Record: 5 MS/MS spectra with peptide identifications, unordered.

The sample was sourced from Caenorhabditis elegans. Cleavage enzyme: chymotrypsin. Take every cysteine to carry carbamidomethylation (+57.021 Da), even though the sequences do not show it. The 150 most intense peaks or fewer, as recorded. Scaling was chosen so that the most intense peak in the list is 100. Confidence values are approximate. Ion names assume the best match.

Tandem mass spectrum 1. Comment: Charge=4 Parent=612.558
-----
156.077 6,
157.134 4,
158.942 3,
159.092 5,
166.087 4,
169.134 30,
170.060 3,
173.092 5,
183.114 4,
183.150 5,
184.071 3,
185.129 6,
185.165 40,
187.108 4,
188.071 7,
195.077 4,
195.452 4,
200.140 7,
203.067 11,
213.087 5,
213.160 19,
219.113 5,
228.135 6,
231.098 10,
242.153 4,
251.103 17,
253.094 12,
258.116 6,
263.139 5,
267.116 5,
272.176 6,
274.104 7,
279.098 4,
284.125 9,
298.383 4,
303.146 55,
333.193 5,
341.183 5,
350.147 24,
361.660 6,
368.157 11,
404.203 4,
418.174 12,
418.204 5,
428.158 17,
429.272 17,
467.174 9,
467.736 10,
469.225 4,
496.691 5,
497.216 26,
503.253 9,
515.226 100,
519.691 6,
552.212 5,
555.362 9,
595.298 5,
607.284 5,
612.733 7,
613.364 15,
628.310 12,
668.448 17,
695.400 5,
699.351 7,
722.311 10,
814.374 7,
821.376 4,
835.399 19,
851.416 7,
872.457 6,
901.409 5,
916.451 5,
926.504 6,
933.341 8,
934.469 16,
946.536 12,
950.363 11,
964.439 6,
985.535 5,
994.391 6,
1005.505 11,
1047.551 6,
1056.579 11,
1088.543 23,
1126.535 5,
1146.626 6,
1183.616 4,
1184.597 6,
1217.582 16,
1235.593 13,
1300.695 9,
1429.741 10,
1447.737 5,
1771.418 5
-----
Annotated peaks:
m/z 166.087: y1
m/z 303.146: y2
m/z 418.174: y3
m/z 515.226: y4
m/z 258.116: y4^2
m/z 628.310: y5
m/z 699.351: y6
m/z 814.374: y7
m/z 901.409: y8
m/z 213.160: b2
m/z 934.469: b8
m/z 467.736: b8^2
m/z 1047.551: b9
m/z 1146.626: b10
m/z 1447.737: b13
m/z 497.216: y4-18
m/z 916.451: b8-18
m/z 1300.695: b12-18
m/z 1429.741: b13-18
m/z 185.165: a2
m/z 274.104: internal SDA
m/z 350.147: internal PDH
m/z 607.284: internal PHKDE
m/z 722.311: internal PHKDED
Best candidate: LVPHKDEDIVATEVSDAIPDHF [0.99]
Molecular formula: C109H167N27O37; Bond coverage: 13 of 21; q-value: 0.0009

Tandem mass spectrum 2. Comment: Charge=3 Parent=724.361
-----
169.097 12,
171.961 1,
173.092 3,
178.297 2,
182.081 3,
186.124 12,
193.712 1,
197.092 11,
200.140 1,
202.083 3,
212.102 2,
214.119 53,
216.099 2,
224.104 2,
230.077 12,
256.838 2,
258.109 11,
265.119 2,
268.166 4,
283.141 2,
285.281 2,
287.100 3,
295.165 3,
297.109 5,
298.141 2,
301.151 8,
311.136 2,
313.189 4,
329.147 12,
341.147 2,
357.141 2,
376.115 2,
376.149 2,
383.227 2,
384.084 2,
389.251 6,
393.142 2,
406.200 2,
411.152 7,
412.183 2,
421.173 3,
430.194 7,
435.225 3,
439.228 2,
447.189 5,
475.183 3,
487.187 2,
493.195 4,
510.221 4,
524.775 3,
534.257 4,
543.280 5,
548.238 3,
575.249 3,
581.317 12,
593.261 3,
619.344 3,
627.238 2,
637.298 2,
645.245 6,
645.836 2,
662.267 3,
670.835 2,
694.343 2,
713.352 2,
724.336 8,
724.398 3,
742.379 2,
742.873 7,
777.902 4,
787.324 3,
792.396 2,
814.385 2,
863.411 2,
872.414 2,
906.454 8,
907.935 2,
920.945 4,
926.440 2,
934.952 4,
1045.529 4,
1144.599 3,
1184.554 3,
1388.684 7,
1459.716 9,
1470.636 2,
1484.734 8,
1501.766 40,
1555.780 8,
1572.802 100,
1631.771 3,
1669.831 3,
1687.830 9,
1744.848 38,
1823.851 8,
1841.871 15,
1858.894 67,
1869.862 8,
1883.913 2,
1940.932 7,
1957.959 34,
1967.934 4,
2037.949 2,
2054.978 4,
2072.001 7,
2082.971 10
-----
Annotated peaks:
m/z 389.251: y3
m/z 619.344: y5
m/z 906.454: y8
m/z 581.317: y10^2
m/z 645.836: y11^2
m/z 1501.766: y13
m/z 1572.802: y14
m/z 1687.830: y15
m/z 1744.848: y16
m/z 1858.894: y17
m/z 1957.959: y18
m/z 2072.001: y19
m/z 214.119: b2
m/z 313.189: b3
m/z 1045.529: y9-17
m/z 1144.599: y10-17
m/z 694.343: y12-17^2
m/z 1484.734: y13-17
m/z 742.379: y13-18^2
m/z 742.873: y13-17^2
m/z 1555.780: y14-17
m/z 777.902: y14-18^2
m/z 1669.831: y15-18
m/z 1841.871: y17-17
m/z 920.945: y17-18^2
m/z 1940.932: y18-17
m/z 2054.978: y19-17
m/z 197.092: b2-17
m/z 863.411: b9-18
m/z 186.124: a2
m/z 169.097: internal AP
m/z 212.102: internal PN
m/z 283.141: internal APN
m/z 287.100: internal NGD
m/z 341.147: internal PNE
m/z 412.183: internal APNE
Best candidate: VNVNGDAPNEVRASETERTL [0.99]
Molecular formula: C88H147N29O35; Bond coverage: 12 of 19; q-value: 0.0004

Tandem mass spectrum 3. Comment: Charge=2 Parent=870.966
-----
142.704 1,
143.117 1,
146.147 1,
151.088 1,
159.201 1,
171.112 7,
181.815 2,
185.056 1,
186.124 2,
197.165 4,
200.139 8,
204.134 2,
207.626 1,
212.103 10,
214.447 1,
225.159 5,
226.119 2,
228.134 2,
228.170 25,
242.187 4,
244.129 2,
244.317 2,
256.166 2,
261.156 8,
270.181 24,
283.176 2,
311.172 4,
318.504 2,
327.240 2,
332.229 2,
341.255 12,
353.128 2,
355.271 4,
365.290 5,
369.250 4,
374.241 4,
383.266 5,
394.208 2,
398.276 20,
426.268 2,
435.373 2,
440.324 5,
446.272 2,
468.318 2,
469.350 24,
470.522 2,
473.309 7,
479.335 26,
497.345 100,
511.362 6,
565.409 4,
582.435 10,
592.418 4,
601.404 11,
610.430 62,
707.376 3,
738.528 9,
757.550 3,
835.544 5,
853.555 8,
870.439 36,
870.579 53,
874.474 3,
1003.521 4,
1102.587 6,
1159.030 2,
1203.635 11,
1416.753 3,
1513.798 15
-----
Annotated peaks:
m/z 204.134: y2
m/z 332.229: y3
m/z 446.272: y4
m/z 874.474: y8
m/z 1003.521: y9
m/z 1102.587: y10
m/z 1203.635: y11
m/z 1416.753: y13
m/z 1513.798: y14
m/z 228.134: b2
m/z 186.124: y2-18
m/z 200.139: a2
Best candidate: NLPNVTVEDQGKNKGK [0.90]
Molecular formula: C73H125N23O26; Bond coverage: 9 of 15; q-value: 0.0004

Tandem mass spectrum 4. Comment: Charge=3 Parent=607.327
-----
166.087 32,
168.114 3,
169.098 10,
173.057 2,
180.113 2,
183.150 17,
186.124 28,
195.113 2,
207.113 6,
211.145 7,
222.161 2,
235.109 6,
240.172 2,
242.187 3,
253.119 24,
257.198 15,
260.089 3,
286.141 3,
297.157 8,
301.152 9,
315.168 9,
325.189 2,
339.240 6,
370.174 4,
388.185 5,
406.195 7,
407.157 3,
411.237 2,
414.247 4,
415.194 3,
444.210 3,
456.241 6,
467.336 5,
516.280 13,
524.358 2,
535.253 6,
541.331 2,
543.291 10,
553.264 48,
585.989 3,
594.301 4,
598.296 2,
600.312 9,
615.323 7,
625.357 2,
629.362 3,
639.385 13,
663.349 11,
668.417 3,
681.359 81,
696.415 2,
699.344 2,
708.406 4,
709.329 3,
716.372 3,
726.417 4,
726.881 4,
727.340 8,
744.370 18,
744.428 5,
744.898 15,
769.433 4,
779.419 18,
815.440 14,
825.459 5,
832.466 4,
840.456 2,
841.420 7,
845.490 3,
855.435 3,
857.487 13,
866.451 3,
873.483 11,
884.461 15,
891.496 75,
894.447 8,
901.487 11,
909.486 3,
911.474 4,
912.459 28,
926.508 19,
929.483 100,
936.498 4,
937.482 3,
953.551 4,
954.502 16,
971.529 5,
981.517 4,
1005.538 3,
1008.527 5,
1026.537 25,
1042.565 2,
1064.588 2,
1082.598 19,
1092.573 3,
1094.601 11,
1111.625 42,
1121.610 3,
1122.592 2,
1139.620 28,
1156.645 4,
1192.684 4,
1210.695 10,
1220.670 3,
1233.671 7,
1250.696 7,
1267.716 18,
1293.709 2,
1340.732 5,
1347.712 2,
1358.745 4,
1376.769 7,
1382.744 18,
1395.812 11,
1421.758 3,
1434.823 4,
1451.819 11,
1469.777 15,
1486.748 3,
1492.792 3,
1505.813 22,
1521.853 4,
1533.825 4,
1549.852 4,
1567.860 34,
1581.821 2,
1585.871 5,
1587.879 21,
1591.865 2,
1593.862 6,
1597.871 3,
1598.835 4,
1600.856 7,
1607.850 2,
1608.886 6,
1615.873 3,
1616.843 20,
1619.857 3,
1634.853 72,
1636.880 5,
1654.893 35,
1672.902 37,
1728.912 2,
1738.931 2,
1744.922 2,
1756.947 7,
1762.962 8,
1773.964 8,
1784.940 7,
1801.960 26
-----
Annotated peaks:
m/z 166.087: y1
m/z 253.119: y2
m/z 553.264: y5
m/z 681.359: y6
m/z 891.496: y8
m/z 1005.538: y9
m/z 1092.573: y10
m/z 1220.670: y11
m/z 1376.769: y12
m/z 1505.813: y13
m/z 1634.853: y14
m/z 1762.962: y15
m/z 186.124: b2
m/z 315.168: b3
m/z 444.210: b4
m/z 600.312: b5
m/z 815.440: b7
m/z 929.483: b8
m/z 1026.537: b9
m/z 1139.620: b10
m/z 1267.716: b11
m/z 1395.812: b12
m/z 1567.860: b14
m/z 1654.893: b15
m/z 235.109: y2-18
m/z 407.157: y4-18
m/z 535.253: y5-18
m/z 663.349: y6-18
m/z 873.483: y8-18
m/z 744.898: y13-17^2
m/z 1616.843: y14-18
m/z 168.114: b2-18
m/z 169.098: b2-17
m/z 297.157: b3-18
m/z 911.474: b8-18
m/z 912.459: b8-17
m/z 456.241: b8-18^2
m/z 1008.527: b9-18
m/z 1121.610: b10-18
m/z 1122.592: b10-17
m/z 1250.696: b11-17
m/z 625.357: b11-18^2
m/z 1434.823: b13-18
m/z 1549.852: b14-18
m/z 1636.880: b15-18
m/z 901.487: a8
m/z 1111.625: a10
m/z 173.057: internal GD
m/z 183.150: internal PI-28
m/z 211.145: internal PI
m/z 242.187: internal IK
m/z 257.198: internal KK
m/z 260.089: internal GDS
m/z 301.152: internal KGD
m/z 325.189: internal NPI
m/z 339.240: internal PIK
m/z 388.185: internal KGDS
m/z 414.247: internal ERK
m/z 415.194: internal EER
m/z 467.336: internal PIKK
m/z 524.358: internal PIKKG
m/z 543.291: internal KEER
m/z 639.385: internal PIKKGD
Best candidate: GKEERKSNPIKKGDSF [0.99]
Molecular formula: C78H130N24O26; Bond coverage: 14 of 15; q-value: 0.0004

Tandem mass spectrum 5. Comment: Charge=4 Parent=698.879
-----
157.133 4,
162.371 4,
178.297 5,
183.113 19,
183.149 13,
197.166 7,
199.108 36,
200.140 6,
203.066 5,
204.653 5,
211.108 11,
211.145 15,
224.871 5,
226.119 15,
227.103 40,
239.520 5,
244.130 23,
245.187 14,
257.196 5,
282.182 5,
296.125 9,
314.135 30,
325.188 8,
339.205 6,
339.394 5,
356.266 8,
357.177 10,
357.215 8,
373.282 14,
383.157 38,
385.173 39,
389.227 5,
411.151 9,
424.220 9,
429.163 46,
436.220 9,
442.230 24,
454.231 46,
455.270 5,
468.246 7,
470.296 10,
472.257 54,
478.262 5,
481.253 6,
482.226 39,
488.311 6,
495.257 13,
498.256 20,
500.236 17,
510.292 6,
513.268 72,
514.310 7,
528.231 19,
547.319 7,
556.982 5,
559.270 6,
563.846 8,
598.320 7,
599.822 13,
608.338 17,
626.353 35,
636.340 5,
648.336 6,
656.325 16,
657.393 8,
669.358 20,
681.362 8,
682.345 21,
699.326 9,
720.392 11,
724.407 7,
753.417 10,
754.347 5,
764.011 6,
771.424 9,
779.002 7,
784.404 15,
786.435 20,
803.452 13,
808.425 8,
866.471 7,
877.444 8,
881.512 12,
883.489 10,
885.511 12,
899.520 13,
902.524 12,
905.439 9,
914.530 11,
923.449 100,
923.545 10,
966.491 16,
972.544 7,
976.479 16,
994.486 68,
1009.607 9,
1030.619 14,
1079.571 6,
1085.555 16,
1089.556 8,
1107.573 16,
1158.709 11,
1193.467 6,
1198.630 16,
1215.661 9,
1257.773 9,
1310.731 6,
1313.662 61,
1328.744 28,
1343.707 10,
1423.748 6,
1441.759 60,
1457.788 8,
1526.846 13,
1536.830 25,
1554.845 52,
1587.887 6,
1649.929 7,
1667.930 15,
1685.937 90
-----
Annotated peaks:
m/z 245.187: y2
m/z 373.282: y3
m/z 488.311: y4
m/z 803.452: y7
m/z 902.524: y8
m/z 1030.619: y9
m/z 1158.709: y10
m/z 1257.773: y11
m/z 1685.937: y15
m/z 211.108: b2
m/z 383.157: b4
m/z 482.226: b5
m/z 808.425: b8
m/z 923.449: b9
m/z 994.486: b10
m/z 1107.573: b11
m/z 470.296: y4-18
m/z 1667.930: y15-18
m/z 905.439: b9-18
m/z 976.479: b10-18
m/z 1089.556: b11-18
m/z 183.113: a2
m/z 454.231: a5
m/z 966.491: a10
m/z 1079.571: a11
m/z 282.182: internal ALP
m/z 296.125: internal PTD-18
m/z 314.135: internal PTD
m/z 356.266: internal VKK
m/z 357.215: internal LDK
m/z 385.173: internal PTDA
m/z 429.163: internal PESD
m/z 442.230: internal KPTD
m/z 498.256: internal PTDAL
m/z 528.231: internal PESDV
m/z 656.325: internal PESDVK
Best candidate: [Gln->pyro-Glu]-QVDGVKPTDALPESDVKKVSDLDKLL [0.99]
Molecular formula: C123H206N30O43; Bond coverage: 15 of 25; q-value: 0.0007